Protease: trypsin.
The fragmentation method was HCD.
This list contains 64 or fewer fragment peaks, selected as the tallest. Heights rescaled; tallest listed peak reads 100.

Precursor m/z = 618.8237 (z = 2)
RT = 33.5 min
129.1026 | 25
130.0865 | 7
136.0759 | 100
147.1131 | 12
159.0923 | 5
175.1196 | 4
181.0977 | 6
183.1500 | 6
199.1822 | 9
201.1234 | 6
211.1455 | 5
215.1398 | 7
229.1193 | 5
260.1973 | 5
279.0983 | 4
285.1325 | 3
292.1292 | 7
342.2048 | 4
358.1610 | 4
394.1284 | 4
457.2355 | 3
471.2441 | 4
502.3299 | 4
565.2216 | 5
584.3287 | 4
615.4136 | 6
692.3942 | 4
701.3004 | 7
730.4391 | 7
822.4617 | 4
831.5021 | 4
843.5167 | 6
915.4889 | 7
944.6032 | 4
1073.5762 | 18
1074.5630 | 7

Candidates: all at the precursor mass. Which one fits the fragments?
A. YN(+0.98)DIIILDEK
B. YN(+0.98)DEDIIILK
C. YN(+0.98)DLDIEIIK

Candidate C: YN(+0.98)DLDIEIIK. The counts of b and y ions that match are 6 for A, 6 for B and 9 for C.

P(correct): 0.99
Ion assignments: 147.1131 (y1); 260.1973 (y2); 502.3299 (y4); 615.4136 (y5); 730.4391 (y6); 843.5167 (y7); 1073.5762 (y9); 279.0983 (b2); 394.1284 (b3); 129.1026 (y1-H2O); 130.0865 (y1-NH3); 201.1234 (int DL-CO); 229.1193 (int DL); 342.2048 (int LDI); 358.1610 (int DIE); 471.2441 (int LDIE); 136.0759 (immonium Y)